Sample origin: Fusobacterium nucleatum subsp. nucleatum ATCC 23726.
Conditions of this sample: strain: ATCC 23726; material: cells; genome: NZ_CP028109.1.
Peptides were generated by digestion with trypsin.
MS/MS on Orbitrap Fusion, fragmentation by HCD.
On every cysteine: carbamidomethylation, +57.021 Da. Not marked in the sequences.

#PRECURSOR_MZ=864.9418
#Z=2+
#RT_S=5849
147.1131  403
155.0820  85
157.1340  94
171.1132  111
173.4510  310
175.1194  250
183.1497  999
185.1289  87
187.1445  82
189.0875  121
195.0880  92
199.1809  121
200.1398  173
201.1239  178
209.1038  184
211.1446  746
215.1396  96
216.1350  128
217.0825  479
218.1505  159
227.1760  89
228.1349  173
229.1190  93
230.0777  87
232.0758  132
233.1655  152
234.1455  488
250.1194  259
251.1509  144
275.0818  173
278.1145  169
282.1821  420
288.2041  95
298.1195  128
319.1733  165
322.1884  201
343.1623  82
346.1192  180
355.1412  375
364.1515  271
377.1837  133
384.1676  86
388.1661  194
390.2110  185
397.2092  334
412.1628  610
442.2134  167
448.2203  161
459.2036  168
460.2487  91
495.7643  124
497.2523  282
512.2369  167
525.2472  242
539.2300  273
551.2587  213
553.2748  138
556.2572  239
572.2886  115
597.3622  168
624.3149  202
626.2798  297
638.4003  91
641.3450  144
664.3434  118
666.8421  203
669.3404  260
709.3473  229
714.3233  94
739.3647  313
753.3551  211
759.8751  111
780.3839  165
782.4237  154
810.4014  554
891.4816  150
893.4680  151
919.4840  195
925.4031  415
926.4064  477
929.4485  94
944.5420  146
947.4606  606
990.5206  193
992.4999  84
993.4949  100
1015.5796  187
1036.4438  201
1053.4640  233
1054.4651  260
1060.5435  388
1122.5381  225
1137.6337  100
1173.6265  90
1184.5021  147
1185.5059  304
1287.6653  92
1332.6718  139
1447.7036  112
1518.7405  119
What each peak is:
| m/z | ion |
|---|---|
| 147.1131 | y1+ +K |
| 234.1455 | y2+ +S |
| 397.2092 | y3+ +Y |
| 512.2369 | y4+ +D |
| 626.2798 | y5+ +N |
| 739.3647 | y6+ +L |
| 810.4014 | y7+ +A |
| 947.4606 | y8+ +H |
| 1060.5435 | y9+ +L |
| 1173.6265 | y10+ +I |
| 1287.6653 | y11+ +N |
| 1447.7036 | y12+ +C |
| 1518.7405 | y13+ +A |
| 759.8751 | y13++ |
| 211.1446 | b2+ +PL |
| 282.1821 | b3+ +A |
| 442.2134 | b4+ +C |
| 556.2572 | b5+ +N |
| 669.3404 | b6+ +I |
| 782.4237 | b7+ +L |
| 919.4840 | b8+ +H |
| 460.2487 | b8++ |
| 990.5206 | b9+ +A |
| 495.7643 | b9++ |
| 1332.6718 | b12+ +LND |
| 666.8421 | b12++ |
| 216.1350 | y2-H2O+ |
| 929.4485 | y8-H2O+ |
| 539.2300 | b5-NH3+ |
| 183.1497 | a2+ |
| 641.3450 | a6+ |
| 157.1340 | internal LA-CO |
| 185.1289 | internal LA |
| 199.1809 | internal IL-CO |
| 200.1398 | internal NI-CO |
| 209.1038 | internal HA |
| 227.1760 | internal IL |
| 228.1349 | internal NI |
| 230.0777 | internal ND |
| 232.0758 | internal AC |
| 251.1509 | internal LH |
| 275.0818 | internal CN |
| 322.1884 | internal LHA |
| 343.1623 | internal LND |
| 346.1192 | internal ACN |
| 388.1661 | internal CNI |
| 459.2036 | internal LACN |
Possible identities:
* PLACNILHALNDYSK: 0.70
* PLACNILHAINDYSK: 0.30
Mass alone cannot separate the I and L versions.